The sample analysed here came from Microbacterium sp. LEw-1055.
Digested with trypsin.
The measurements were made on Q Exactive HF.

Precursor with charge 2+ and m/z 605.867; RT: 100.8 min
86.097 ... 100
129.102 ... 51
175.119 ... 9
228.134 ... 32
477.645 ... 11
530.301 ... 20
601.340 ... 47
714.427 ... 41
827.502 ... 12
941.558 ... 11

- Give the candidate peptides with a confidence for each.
  GVLNLLAGLGQR
Reliability: 0.99
Other contenders: none in contention

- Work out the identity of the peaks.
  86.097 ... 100 [imm(L/I)]
129.102 ... 51 [a2]
175.119 ... 9 [y1]
228.134 ... 32 [int(LN)]
477.645 ... 11 [unassigned]
530.301 ... 20 [y5]
601.340 ... 47 [y6]
714.427 ... 41 [y7]
827.502 ... 12 [y8]
941.558 ... 11 [y9]

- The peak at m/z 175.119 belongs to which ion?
  The ion at m/z 175.119 is y1, corresponding to the last residue (R), charge 1+.